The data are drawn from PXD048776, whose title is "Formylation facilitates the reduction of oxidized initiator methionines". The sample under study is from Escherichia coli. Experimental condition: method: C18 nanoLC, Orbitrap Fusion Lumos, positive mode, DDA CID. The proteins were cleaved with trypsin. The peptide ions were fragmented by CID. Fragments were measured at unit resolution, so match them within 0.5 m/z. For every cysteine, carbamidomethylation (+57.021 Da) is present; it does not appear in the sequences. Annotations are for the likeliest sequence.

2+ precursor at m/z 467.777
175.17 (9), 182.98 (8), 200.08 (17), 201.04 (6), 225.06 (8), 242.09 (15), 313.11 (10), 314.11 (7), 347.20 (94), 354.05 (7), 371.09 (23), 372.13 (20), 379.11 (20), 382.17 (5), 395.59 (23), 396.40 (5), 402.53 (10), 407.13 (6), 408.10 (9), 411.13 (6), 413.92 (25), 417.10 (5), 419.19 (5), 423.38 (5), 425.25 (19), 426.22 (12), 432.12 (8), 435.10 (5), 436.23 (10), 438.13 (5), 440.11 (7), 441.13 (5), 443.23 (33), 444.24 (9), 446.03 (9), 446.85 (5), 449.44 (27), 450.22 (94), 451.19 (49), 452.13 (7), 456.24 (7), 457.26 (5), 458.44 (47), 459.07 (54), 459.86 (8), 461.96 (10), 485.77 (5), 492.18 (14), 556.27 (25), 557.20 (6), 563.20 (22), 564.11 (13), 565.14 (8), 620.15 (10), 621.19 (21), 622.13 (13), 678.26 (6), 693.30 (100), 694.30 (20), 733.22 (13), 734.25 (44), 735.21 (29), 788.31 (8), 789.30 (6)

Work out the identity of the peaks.
372.13 = y3+ | 443.23 = y4+ | 556.27 = y5+ | 693.30 = y6+ | 347.20 = y6++ | 411.13 = y7++ | 242.09 = b2+ | 379.11 = b3+ | 492.18 = b4+ | 563.20 = b5+ | 788.31 = b7+ | 354.05 = y3-H2O+ | 225.06 = b2-NH3+ | 459.07 = precursor-H2O++ | 444.24 = y4+ iso1 | 557.20 = y5+ iso1 | 694.30 = y6+ iso1

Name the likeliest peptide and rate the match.
LQHIAPQK
Estimated probability: 0.99

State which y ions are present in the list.
y3, y4, y5, y6 and y7.

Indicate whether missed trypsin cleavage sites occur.
Missed cleavages: none.

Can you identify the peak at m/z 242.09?
The peak at m/z 242.09 is assigned to b2+, which represents the first 2 residues (LQ), charge 1+.